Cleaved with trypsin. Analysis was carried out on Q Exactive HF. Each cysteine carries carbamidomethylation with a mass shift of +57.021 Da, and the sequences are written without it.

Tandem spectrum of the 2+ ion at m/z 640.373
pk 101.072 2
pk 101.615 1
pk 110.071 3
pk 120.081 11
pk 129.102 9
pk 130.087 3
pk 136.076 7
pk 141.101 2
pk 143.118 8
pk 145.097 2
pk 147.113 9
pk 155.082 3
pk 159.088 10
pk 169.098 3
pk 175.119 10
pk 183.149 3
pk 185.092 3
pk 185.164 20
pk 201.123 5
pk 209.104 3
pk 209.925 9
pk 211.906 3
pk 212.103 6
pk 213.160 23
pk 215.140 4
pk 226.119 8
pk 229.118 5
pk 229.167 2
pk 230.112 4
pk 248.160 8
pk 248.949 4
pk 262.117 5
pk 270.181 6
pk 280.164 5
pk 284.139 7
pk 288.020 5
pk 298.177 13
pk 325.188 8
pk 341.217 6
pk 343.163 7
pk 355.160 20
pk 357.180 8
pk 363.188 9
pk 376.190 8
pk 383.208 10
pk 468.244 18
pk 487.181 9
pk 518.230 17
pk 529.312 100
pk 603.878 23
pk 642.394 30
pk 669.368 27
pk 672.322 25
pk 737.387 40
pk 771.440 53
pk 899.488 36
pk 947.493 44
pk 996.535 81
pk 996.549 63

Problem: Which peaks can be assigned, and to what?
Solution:
101.072	imm Q
129.102	y1-18
130.087	y1-17
147.113	y1
185.164	a2
213.160	b2
355.160	int PQE
383.208	int PWV
468.244	int PQEL
529.312	y4
642.394	y5
771.440	y6
899.488	y7
996.549	y8

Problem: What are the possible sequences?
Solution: VLAPQELPWVK
Est. probability: 99%

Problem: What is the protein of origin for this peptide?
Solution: Rhodanese domain-containing protein (CHLRE_16g650050v5, A0A2K3CSR9), residues 90 to 100.